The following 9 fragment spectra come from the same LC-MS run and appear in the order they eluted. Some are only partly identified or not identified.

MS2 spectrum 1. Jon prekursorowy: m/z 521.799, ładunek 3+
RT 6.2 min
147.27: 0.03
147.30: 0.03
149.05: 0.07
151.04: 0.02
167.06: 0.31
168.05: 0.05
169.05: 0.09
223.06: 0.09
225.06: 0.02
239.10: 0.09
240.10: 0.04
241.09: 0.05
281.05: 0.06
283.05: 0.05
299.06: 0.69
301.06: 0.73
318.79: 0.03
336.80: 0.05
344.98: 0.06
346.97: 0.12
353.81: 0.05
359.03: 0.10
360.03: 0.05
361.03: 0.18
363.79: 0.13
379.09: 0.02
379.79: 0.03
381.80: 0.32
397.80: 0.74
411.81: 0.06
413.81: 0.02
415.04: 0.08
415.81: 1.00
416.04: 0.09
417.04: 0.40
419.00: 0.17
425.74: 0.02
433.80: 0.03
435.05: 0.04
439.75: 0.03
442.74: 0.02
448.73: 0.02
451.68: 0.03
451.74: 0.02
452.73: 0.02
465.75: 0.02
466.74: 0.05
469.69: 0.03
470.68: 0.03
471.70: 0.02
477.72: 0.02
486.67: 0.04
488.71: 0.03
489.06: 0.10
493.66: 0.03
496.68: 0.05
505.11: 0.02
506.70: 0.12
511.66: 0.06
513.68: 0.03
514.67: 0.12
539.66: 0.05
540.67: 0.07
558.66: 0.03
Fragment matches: none
Peptide call: unknown

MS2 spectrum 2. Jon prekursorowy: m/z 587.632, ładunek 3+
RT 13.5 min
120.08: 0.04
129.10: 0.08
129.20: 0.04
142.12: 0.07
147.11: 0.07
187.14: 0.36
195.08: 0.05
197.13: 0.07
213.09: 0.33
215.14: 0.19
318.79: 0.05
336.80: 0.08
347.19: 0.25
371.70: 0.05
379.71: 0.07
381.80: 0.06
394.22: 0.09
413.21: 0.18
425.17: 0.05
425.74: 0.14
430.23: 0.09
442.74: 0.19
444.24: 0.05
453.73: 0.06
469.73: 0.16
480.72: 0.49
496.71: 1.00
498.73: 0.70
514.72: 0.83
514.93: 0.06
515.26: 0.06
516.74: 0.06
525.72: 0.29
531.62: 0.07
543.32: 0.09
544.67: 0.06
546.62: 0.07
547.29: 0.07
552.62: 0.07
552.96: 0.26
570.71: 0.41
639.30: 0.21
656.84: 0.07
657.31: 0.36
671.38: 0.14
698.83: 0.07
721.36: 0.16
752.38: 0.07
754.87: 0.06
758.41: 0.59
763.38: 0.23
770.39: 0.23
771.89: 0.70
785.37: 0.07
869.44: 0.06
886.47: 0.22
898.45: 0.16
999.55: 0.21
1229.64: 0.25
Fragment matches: none
Peptide call: unknown

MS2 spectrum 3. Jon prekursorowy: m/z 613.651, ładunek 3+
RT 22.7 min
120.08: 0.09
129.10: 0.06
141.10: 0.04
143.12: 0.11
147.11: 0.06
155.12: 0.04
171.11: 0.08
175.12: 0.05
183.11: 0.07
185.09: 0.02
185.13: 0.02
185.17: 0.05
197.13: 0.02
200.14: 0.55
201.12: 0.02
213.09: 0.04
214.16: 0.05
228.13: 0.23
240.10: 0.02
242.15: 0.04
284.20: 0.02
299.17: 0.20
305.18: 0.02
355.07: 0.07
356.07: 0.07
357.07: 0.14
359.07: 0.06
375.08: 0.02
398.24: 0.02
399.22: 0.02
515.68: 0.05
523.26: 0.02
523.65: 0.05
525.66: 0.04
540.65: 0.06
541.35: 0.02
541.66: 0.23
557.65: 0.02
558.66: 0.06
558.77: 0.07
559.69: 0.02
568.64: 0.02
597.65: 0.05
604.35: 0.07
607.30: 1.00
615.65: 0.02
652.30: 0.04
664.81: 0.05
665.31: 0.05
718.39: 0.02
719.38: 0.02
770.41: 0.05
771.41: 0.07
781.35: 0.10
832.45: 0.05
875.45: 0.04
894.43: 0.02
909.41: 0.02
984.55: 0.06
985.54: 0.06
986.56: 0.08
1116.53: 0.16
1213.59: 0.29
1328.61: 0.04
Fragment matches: 129.10 [y1-H2O] | 143.12 [int(AV-CO)] | 147.11 [y1] | 171.11 [int(AV)] | 185.09 [int(DP-CO)] | 185.13 [int(IA)] | 200.14 [a2] | 201.12 [y2-NH3] | 213.09 [int(DP)] | 228.13 [b2] | 284.20 [int(IAV)] | 299.17 [b3] | 305.18 [y3] | 398.24 [b4] | 399.22 [int(AVLD)] | 558.77 [y10++] | 607.30 [y11++] | 664.81 [y12++] | 665.31 [y12++ M+1] | 718.39 [y6] | 1116.53 [y10] | 1213.59 [y11] | 1328.61 [y12]
Peptide call: NIAVLDPPDADHLYSAK, very high, 99%
PTMs: none | Calculated mass: 1837.9210 Da | Residues whose order the peaks leave open: N1-I2, P8-D11, H12-Y14, S15-A16

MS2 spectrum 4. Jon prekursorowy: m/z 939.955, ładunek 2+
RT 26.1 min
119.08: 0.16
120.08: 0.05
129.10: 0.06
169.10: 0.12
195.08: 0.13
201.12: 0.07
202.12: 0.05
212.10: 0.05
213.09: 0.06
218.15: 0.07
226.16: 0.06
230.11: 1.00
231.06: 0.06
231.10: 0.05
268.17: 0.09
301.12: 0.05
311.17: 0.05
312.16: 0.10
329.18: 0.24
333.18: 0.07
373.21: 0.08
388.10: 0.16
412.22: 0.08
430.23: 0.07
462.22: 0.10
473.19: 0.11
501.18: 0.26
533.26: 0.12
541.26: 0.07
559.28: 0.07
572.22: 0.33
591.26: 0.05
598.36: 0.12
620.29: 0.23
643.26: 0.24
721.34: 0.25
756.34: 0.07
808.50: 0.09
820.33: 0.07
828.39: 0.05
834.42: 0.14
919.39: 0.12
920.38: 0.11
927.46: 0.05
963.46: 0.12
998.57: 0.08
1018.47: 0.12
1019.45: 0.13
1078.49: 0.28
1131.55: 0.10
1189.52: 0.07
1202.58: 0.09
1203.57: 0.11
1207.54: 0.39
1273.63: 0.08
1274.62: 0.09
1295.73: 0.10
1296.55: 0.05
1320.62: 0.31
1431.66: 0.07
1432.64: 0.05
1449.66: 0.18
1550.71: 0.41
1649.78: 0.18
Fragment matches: 129.10 [y1-H2O] | 201.12 [y2-NH3] | 202.12 [a2] | 212.10 [b2-H2O] | 213.09 [b2-NH3] | 218.15 [y2] | 230.11 [b2] | 231.10 [int(TE)] | 311.17 [b3-H2O] | 312.16 [b3-NH3] | 329.18 [b3] | 333.18 [y3] | 373.21 [int(LTSA)] | 412.22 [b4-H2O] | 430.23 [b4] | 462.22 [y4] | 533.26 [y5] | 541.26 [b5-H2O] | 559.28 [b5] | 620.29 [y6] | 721.34 [y7] | 834.42 [y8] | 963.46 [y9] | 1078.49 [y10] | 1189.52 [y11-H2O] | 1207.54 [y11] | 1320.62 [y12] | 1431.66 [y13-H2O] | 1432.64 [y13-NH3] | 1449.66 [y13] | 1550.71 [y14] | 1649.78 [y15]
Peptide call: TQVTELEDELTSAEDAK, very high, 99%
PTMs: none | Calculated mass: 1877.8742 Da | Residues whose order the peaks leave open: T1-Q2, A16-K17

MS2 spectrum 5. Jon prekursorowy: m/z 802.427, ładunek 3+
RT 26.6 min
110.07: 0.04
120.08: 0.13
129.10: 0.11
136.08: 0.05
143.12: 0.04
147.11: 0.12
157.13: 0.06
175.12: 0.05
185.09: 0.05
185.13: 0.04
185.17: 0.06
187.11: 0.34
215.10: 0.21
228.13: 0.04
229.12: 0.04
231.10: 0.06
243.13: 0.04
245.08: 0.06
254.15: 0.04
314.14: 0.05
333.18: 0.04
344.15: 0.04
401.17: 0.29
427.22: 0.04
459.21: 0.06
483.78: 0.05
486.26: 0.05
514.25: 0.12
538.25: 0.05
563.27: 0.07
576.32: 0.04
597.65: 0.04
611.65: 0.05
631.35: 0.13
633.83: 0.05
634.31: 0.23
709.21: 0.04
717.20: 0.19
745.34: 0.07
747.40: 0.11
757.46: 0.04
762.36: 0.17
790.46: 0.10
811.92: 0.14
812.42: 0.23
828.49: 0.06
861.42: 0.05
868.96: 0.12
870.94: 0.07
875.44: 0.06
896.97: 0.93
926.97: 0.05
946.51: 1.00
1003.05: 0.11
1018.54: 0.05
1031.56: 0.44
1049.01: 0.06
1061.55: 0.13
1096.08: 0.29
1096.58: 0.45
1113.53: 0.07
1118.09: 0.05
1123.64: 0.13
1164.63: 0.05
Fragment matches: 175.12 [y1] | 187.11 [a2] | 215.10 [b2] | 228.13 [int(QV)] | 229.12 [int(VE)] | 243.13 [int(LE)] | 344.15 [b3] | 401.17 [b4] | 486.26 [a5] | 514.25 [b5] | 633.83 [y13++] | 747.40 [y15++] | 811.92 [y16++] | 812.42 [y16++ M+1] | 896.97 [y18++] | 946.51 [y19++] | 1003.05 [y20++] | 1031.56 [y21++] | 1096.08 [y22++] | 1096.58 [y22++ M+1]
Peptide call: DVEGIVGLEQVSSLGEGPPGGRPR, high, 90%
PTMs: none | Calculated mass: 2404.2347 Da | Residues whose order the peaks leave open: D1-V2, G7-L8, Q10-V11, S12-P23

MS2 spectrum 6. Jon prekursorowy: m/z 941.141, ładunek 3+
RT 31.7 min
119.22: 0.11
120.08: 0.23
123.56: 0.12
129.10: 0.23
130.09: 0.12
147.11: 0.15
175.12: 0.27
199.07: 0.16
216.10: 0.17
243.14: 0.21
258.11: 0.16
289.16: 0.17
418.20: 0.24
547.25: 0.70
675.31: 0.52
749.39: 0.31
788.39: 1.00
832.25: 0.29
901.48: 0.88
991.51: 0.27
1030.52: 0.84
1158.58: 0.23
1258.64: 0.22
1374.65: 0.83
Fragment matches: 120.08 [imm. F] | 175.12 [y1] | 216.10 [int(SQ)] | 243.14 [int(LE)] | 258.11 [int(QE)] | 289.16 [y2] | 418.20 [y3] | 547.25 [y4] | 675.31 [y5] | 749.39 [b7] | 788.39 [y6] | 901.48 [y7] | 991.51 [b9] | 1030.52 [y8] | 1158.58 [y9] | 1374.65 [y11]
Peptide call: LSKDFSALESQLQDTQELLQEENR, very high, 99%
PTMs: none | Calculated mass: 2820.3777 Da | Residues whose order the peaks leave open: L1-A7, L8-E9, S10-Q13, D14-T15

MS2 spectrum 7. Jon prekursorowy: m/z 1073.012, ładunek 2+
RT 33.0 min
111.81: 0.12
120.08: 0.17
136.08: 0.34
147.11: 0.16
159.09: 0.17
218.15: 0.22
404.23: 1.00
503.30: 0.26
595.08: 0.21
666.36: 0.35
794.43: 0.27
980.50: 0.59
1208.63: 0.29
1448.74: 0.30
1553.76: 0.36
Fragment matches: 136.08 [imm. Y] | 147.11 [y1] | 159.09 [imm. W] | 218.15 [y2] | 404.23 [y3] | 503.30 [y4] | 666.36 [y5] | 794.43 [y6] | 980.50 [y7] | 1208.63 [y9]
Peptide call: SGLDGYSQEDLWQYVWAK, high, 90%
PTMs: none | Calculated mass: 2143.9851 Da | Residues whose order the peaks leave open: S1-E9, D10-L11

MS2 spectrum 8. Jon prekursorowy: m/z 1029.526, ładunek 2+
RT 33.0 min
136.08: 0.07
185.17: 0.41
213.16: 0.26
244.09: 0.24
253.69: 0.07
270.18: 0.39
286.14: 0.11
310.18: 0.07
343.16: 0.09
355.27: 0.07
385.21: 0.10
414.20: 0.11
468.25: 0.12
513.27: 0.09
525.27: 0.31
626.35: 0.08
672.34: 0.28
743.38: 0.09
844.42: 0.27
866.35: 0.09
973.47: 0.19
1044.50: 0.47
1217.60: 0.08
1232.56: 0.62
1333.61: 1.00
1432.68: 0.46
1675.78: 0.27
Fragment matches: 136.08 [imm. Y] | 185.17 [a2] | 213.16 [b2] | 244.09 [int(DQ)] | 270.18 [b3] | 286.14 [int(GLD)] | 310.18 [y2] | 343.16 [int(DQV)] | 385.21 [int(VGLD)] | 414.20 [int(GLDQ)] | 468.25 [y4] | 525.27 [y5] | 626.35 [b6] | 672.34 [y6] | 743.38 [y7] | 844.42 [y8] | 973.47 [y9] | 1044.50 [y10] | 1232.56 [y12] | 1333.61 [y13] | 1432.68 [y14] | 1675.78 [y16]
Peptide call: IVGLDQVTGMAETAFGSAYK, very high, 99%
PTMs: none | Calculated mass: 2057.0139 Da | Residues whose order the peaks leave open: I1-V2, D5-Q6, G9-M10, S17-A18, Y19-K20

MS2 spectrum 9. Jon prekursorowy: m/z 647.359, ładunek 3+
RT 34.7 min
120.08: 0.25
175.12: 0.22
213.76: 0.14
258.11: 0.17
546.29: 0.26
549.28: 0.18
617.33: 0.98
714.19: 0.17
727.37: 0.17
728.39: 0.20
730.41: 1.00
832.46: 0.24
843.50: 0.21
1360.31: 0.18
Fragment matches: 175.12 [y1] | 258.11 [int(QE)] | 546.29 [y4] | 617.33 [y5] | 727.37 [b7] | 730.41 [y6] | 843.50 [y7]
Peptide call: LAQQSQALQELIAELER, high, 90%
PTMs: none | Calculated mass: 1939.0375 Da | Residues whose order the peaks leave open: L1-A7, L8-E10, E14-E16

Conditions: The sample material stems from Sus scrofa domesticus. Porcine IPEC-J2 cells overexpressing Flag-tagged BIRC6-236aa were infected with the virus. Lysates were immunoprecipitated with anti-Flag or control IgG in two replicates to identify interacting proteins, and one run analysed BIRC6-236aa peptides. IPEC-J2 cells transfected with Flag-BIRC6-236aa for 48 h, then infected with TGEV at 1 MOI for 12 h. Lysates immunoprecipitated with anti-Flag or IgG on protein A/G agarose, run on SDS-PAGE, trypsin digested, nanoLC-MS/MS on Orbitrap (DDA). The sample: strain: IPEC-J2; material: cells; genotype: overexpression of Flag-BIRC6-236aa; treatment: TGEV infection; dose: 1 MOI; time: 12 h after infection; extract: anti-Flag immunoprecipitate. Proteolysis was carried out with trypsin. For these measurements the instrument was Orbitrap Fusion Lumos and fragmentation was done by HCD.